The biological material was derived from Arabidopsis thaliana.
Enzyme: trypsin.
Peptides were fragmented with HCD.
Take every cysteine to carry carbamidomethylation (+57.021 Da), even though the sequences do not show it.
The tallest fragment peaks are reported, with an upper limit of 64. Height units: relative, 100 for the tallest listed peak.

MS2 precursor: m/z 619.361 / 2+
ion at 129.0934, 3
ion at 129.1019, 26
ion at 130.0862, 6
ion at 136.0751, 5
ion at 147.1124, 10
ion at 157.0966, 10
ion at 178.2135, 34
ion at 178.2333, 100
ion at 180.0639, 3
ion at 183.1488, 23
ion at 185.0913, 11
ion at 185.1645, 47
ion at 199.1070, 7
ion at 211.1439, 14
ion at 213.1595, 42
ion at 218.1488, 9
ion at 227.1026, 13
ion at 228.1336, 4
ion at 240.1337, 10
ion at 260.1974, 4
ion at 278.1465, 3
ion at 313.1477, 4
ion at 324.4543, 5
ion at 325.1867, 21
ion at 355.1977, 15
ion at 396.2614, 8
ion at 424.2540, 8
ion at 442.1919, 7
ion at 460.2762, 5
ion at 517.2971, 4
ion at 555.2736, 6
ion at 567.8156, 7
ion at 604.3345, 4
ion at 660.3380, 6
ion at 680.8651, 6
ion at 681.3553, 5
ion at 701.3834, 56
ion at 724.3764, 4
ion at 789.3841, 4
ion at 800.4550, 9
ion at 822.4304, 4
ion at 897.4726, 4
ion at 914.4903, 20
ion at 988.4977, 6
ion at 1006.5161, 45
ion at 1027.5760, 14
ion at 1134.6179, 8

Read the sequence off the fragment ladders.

The precursor has m/z 619.361 and charge 2+, which gives a neutral mass of 1236.707 Da.

From a start of water plus a proton (19.018), the y ions read from the C-terminal end:
y1 147.1124: +128.0946 = K
y2 260.1974: +113.0850 = L/I
y4 517.2971: +257.0997 = maybe A + W, or C(+57.02) + P, or E + Q; order not shown
y5 604.3345: +87.0374 = S
y6 701.3834: +97.0489 = P
y7 800.4550: +99.0716 = V
y8 914.4903: +114.0353 = N
y9 1027.5760: +113.0857 = L/I
Whole peptide (MH+) minus the last y ion: 210.14 = maybe L/I + P; order not shown

Putting the steps together: [210.14 Da]LNVPS[257.0997 Da]LK. This is not a full sequence. L is written for L/I.

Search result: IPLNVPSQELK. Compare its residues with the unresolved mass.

IP weighs 210.137, for the gap of 210.14.
QE weighs 257.101, for the gap of 257.0997.
The peptide's calculated mass is 1236.708 Da.

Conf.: very high, 99%
Ion assignments: 701.3834 [y6+] | 129.1019 [y1-H2O+] | 183.1488 [a2+] | 325.1867 [internal PLN] | 914.4903 [y8+] | 1027.5760 [y9+] | 211.1439 [b2+] | 147.1124 [y1+] | 800.4550 [y7+] | 424.2540 [internal PLNV] | 442.1919 [internal PSQE] | 555.2736 [internal PSQEL] | 130.0862 [y1-NH3+] | 260.1974 [y2+] | 897.4726 [y8-NH3+] | 517.2971 [y4+] | 604.3345 [y5+] | 313.1477 [internal PSQ]
Likely co-fragmented peptide: LVVPSPEKPSYAQLEAK/3 at m/z 619.34, with 213.1595 [b2+] | 218.1488 [y2+] | 460.2762 [y4+] | 822.4304 [y7+] | 1006.5161 [y9+] | 1134.6179 [y10+]